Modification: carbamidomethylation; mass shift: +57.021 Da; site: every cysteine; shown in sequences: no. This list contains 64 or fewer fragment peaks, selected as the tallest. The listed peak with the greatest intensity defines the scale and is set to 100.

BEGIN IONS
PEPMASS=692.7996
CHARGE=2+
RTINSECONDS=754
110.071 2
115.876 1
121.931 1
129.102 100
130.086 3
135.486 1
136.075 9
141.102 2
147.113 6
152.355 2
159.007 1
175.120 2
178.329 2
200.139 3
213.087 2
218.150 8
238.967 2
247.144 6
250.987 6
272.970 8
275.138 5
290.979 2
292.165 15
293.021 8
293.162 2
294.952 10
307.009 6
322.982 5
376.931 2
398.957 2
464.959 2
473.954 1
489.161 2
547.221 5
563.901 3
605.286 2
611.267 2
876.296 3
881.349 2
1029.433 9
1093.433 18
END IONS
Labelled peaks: 129.10 = y1-H2O; 130.09 = y1-NH3; 136.08 = Imm-Y; 147.11 = y1; 200.14 = y2-H2O; 218.15 = y2; 275.14 = b2-NH3; 292.17 = b2; 489.16 = int PDM[Oxidation]E; 547.22 = y9++; 611.27 = y10++; 881.35 = y7; 1029.43 = y9-CH4SO; 1093.43 = y9
Possible peptides:
1. YKPDM[Oxidation]EEEEAK [0.99]
Modified residues: oxidation on M5
Elemental formula: C58H89N13O24S
Precursor mass error: -1.3 ppm
Bonds covered: 5 of 10
Measured neutral mass: 1383.585 Da

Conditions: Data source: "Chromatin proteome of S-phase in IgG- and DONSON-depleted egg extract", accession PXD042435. Sample species: Xenopus laevis. Experimental condition: material: egg extract replicating chromatin; fraction: band 10. The proteins had been digested by trypsin. Recorded on Orbitrap Fusion Lumos.